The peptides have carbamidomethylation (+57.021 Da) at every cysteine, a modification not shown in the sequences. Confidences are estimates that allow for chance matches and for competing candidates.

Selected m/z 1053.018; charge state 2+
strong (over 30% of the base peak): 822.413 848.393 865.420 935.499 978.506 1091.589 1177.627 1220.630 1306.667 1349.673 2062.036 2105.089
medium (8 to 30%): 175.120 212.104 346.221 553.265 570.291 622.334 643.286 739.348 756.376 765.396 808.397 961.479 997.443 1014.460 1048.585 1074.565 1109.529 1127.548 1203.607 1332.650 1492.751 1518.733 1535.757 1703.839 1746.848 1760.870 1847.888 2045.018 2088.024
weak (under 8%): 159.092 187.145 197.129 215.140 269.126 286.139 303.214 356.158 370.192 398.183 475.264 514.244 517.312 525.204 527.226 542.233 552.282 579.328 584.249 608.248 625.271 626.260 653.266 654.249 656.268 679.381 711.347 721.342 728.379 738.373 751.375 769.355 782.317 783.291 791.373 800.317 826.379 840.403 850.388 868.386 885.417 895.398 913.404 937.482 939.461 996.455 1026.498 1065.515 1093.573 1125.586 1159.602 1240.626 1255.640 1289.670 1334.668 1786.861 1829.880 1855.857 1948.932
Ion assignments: 175.120 y1+ +R, 346.221 y2+ +K(+43.01), 475.264 y3+ +E, 622.334 y4+ +F, 751.375 y5+ +E, 808.397 y6+ +G, 865.420 y7+ +G, 978.506 y8+ +L, 1091.589 y9+ +I, 1220.630 y10+ +E, 1349.673 y11+ +E, 1535.757 y12+ +W, 1746.848 y14+ +PN, 215.140 b2+ +IT, 570.291 b6+, 756.376 b7+ +W, 885.417 b8+ +E, 1014.460 b9+ +E, 1127.548 b10+ +I, 1240.626 b11+ +L, 791.373 y6-NH3+, 848.393 y7-NH3+, 961.479 y8-NH3+, 1074.565 y9-NH3+, 1203.607 y10-NH3+, 1332.650 y11-NH3+, 1518.733 y12-NH3+, 1786.861 y15-NH3+, 197.129 b2-H2O+, 552.282 b6-H2O+, 553.265 b6-NH3+, 739.348 b7-NH3+, 868.386 b8-NH3+, 996.455 b9-H2O+, 1109.529 b10-H2O+, 187.145 a2+, 728.379 a7+, 212.104 PN internal, 269.126 GPN internal, 356.158 SGPN internal, 398.183 PNW internal, 527.226 PNWE internal, 656.268 PNWEE internal, 769.355 PNWEEI internal, 159.092 imm W
Best candidate: ITSGPNWEEILGGEFEK(+43.01)R
Posterior probability: 90%
Modifications: carbamylation on K17; Calculated monoisotopic mass: 2104.0225 Da; Matched intensity: 54%; Backbone bonds with an ion: 14 of 17; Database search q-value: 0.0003; Organism: Enterobacter cloacae

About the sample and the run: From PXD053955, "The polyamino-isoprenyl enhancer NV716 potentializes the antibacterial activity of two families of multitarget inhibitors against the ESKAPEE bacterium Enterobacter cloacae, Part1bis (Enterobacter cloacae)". The sample analysed here came from Enterobacter cloacae. Sample details: strain: ATCC 23355; material: cell lysate; extract: streptavidin enrichment of click-labelled proteins. Proteins were proteolysed with trypsin. Which instrument? Q Exactive Plus. Note that fragments of known charge are reported as if singly charged.